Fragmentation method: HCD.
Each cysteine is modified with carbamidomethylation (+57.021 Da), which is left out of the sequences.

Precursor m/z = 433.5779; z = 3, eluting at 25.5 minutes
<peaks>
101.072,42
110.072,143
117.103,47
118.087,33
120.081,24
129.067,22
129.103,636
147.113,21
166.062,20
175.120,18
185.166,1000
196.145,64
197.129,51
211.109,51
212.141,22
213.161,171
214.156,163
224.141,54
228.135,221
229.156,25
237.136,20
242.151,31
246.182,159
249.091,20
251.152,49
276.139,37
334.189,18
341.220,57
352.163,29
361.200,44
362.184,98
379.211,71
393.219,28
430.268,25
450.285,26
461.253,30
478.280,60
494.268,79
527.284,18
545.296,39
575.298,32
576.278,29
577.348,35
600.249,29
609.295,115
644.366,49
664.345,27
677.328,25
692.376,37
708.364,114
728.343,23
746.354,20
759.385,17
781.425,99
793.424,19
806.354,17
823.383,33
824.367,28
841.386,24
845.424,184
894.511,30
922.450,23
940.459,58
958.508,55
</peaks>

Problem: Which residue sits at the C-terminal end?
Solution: V, that is, valine.

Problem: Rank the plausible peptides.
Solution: LVQIHVDTM[Oxidation]KV [firm]

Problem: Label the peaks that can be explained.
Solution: 101.072 = Imm-Q, 110.072 = Imm-H, 118.087 = y(1), 185.166 = a(2), 213.161 = b(2), 214.156 = int QI-CO, 228.135 = int VQ, 229.156 = y(2)-NH3, 237.136 = int HV, 242.151 = int QI, 246.182 = y(2), 249.091 = int TM[Oxidation], 251.152 = int IH, 276.139 = int M[Oxidation]K, 341.220 = b(3), 352.163 = int HVD, 379.211 = int QIH, 393.219 = y(3), 430.268 = y(4)-CH4SO, 478.280 = int VQIH, 494.268 = y(4), 545.296 = y(5)-CH4SO, 609.295 = y(5), 644.366 = y(6)-CH4SO, 708.364 = y(6), 781.425 = y(7)-CH4SO, 845.424 = y(7), 894.511 = y(8)-CH4SO, 958.508 = y(8)

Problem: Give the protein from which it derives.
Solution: Deoxynucleoside triphosphate triphosphohydrolase SAMHD1 (SAMHD1, Q9Y3Z3), residues 107 to 117.